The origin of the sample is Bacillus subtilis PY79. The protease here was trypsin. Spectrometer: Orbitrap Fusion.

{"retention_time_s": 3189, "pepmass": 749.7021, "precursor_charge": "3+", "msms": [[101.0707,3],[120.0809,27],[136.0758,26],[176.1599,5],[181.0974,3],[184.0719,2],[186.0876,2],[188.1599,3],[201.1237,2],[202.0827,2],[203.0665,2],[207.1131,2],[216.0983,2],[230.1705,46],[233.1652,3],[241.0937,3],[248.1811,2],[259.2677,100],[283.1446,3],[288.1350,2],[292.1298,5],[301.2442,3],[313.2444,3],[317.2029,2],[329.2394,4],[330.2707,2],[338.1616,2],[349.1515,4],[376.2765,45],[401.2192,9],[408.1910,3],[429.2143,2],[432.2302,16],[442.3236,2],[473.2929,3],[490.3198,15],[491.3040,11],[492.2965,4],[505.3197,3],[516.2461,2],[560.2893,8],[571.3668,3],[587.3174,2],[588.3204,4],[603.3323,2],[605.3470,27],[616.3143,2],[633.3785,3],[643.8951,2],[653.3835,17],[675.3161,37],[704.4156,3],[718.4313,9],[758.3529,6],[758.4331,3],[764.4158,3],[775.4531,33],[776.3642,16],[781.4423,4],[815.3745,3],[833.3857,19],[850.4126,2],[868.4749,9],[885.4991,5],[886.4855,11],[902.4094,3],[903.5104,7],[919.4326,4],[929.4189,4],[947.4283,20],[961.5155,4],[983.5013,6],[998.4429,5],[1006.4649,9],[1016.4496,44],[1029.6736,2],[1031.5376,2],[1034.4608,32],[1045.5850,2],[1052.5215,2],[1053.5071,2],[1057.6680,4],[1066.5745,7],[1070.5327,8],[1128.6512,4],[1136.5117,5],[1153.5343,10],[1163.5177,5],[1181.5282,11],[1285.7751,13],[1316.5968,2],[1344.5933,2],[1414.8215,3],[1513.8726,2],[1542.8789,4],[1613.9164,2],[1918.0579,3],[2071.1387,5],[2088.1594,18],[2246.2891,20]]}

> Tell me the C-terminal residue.
Residue: lysine (K).

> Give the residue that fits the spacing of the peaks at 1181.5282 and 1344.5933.
Spacing 163.0651 -> tyrosine (Y), residue mass 163.0633.

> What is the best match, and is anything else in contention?
- [+229.1629]-SDQDTGNSFYQGLNDK[+229.1629] 99%

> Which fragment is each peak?
immonium Q 101.07
immonium F 120.08
immonium Y 136.08
int. NS-H2O 184.07
int. QG 186.09
int. NS 202.08
whole tag 230.17
int. YQ 292.13
b1 317.20
int. NSF 349.15
y1 376.28
b2 432.23
y2-H2O 473.29
y2 491.30
b3 560.29
y3-NH3 588.32
y3 605.35
b4 675.32
y4 718.43
b5-H2O 758.35
y5-NH3 758.43
y5 775.45
b5 776.36
b6-H2O 815.37
b6 833.39
y6-H2O 885.50
y6-NH3 886.49
y6 903.51
a7 919.43
b7-H2O 929.42
b7 947.43
a8 1006.46
b8-H2O 1016.45
b8 1034.46
y7 1066.57
a9 1153.53
b9-H2O 1163.52
b9 1181.53
a10 1316.60
b10 1344.59
Looks chimeric with: [+229.1629]-VIEK[+229.1629]ELDEQAQEK[+229.1629]/3 at m/z 749.43, with b2 442.32, y2 505.32, b3 571.37, y3 633.38, y4 704.42, y6 961.52, b5 1057.67, b7 1285.78, b8 1414.82, b9 1542.88, b10 1613.92, y12 1918.06